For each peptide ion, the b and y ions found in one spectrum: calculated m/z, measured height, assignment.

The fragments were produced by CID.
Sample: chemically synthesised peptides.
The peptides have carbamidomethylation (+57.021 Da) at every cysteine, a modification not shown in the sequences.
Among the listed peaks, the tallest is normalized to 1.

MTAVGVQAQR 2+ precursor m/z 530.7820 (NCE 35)
{"mz": 658.363, "int": 1.00} "y6"
{"mz": 502.273, "int": 0.44} "y4"
{"mz": 828.469, "int": 0.34} "y8"
{"mz": 403.201, "int": 0.33} "b4"
{"mz": 304.133, "int": 0.23} "b3"
{"mz": 757.432, "int": 0.18} "y7"
{"mz": 374.215, "int": 0.18} "y3"
{"mz": 414.738, "int": 0.17} "y8^2+"
{"mz": 601.342, "int": 0.14} "y5"
{"mz": 233.095, "int": 0.14} "b2"
{"mz": 559.291, "int": 0.13} "b6"
{"mz": 465.262, "int": 0.09} "y9^2+"
{"mz": 303.178, "int": 0.08} "y2"
{"mz": 687.349, "int": 0.08} "b7"
{"mz": 460.222, "int": 0.08} "b5"
{"mz": 886.445, "int": 0.07} "b9"
{"mz": 758.387, "int": 0.05} "b8"
{"mz": 929.516, "int": 0.05} "y9"
{"mz": 175.119, "int": 0.05} "y1"
{"mz": 379.219, "int": 0.01} "y7^2+"
{"mz": 329.685, "int": 0.01} "y6^2+"

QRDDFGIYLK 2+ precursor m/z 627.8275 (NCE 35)
{"mz": 740.434, "int": 1.00} "y6"
{"mz": 995.458, "int": 0.95} "b8"
{"mz": 515.221, "int": 0.89} "b4"
{"mz": 832.395, "int": 0.86} "b7"
{"mz": 1108.542, "int": 0.58} "b9"
{"mz": 423.260, "int": 0.40} "y3"
{"mz": 260.197, "int": 0.29} "y2"
{"mz": 498.233, "int": 0.23} "b8^2+"
{"mz": 855.461, "int": 0.21} "y7"
{"mz": 719.311, "int": 0.17} "b6"
{"mz": 970.488, "int": 0.14} "y8"
{"mz": 593.366, "int": 0.11} "y5"
{"mz": 1126.589, "int": 0.11} "y9"
{"mz": 400.194, "int": 0.11} "b3"
{"mz": 662.289, "int": 0.07} "b5"
{"mz": 285.167, "int": 0.06} "b2"
{"mz": 536.344, "int": 0.04} "y4"
{"mz": 331.648, "int": 0.02} "b5^2+"
{"mz": 297.186, "int": 0.01} "y5^2+"

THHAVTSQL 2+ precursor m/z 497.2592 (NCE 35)
{"mz": 431.712, "int": 1.00} "b8^2+"
{"mz": 546.278, "int": 0.26} "b5"
{"mz": 448.240, "int": 0.16} "y4"
{"mz": 647.326, "int": 0.08} "b6"
{"mz": 547.309, "int": 0.07} "y5"
{"mz": 376.173, "int": 0.07} "b3"
{"mz": 260.160, "int": 0.05} "y2"
{"mz": 347.193, "int": 0.05} "y3"
{"mz": 447.210, "int": 0.04} "b4"
{"mz": 734.358, "int": 0.04} "b7"
{"mz": 862.417, "int": 0.03} "b8"
{"mz": 367.683, "int": 0.03} "b7^2+"
{"mz": 239.114, "int": 0.03} "b2"
{"mz": 755.405, "int": 0.03} "y7"
{"mz": 618.346, "int": 0.01} "y6"
{"mz": 324.167, "int": 0.01} "b6^2+"
{"mz": 224.109, "int": 0.01} "b4^2+"
{"mz": 378.206, "int": 0.01} "y7^2+"

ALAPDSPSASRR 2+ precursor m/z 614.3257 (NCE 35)
{"mz": 380.707, "int": 1.00} "y7^2+"
{"mz": 486.746, "int": 0.18} "y9^2+"
{"mz": 522.265, "int": 0.09} "y10^2+"
{"mz": 1043.523, "int": 0.08} "y10"
{"mz": 760.406, "int": 0.07} "y7"
{"mz": 1053.532, "int": 0.07} "b11"
{"mz": 438.220, "int": 0.06} "y8^2+"
{"mz": 337.191, "int": 0.04} "y6^2+"
{"mz": 256.166, "int": 0.03} "b3"
{"mz": 673.374, "int": 0.03} "y6"
{"mz": 576.321, "int": 0.03} "y5"
{"mz": 972.486, "int": 0.03} "y9"
{"mz": 185.128, "int": 0.03} "b2"
{"mz": 175.119, "int": 0.02} "y1"
{"mz": 578.807, "int": 0.02} "y11^2+"
{"mz": 468.245, "int": 0.02} "b5"
{"mz": 489.289, "int": 0.01} "y4"
{"mz": 418.252, "int": 0.01} "y3"
{"mz": 555.277, "int": 0.01} "b6"
{"mz": 875.433, "int": 0.01} "y8"
{"mz": 353.218, "int": 0.01} "b4"
{"mz": 652.330, "int": 0.01} "b7"
{"mz": 527.270, "int": 0.01} "b11^2+"
{"mz": 331.220, "int": 0.01} "y2"
{"mz": 739.362, "int": 0.01} "b8"
{"mz": 810.399, "int": 0.01} "b9"
{"mz": 897.431, "int": 0.01} "b10"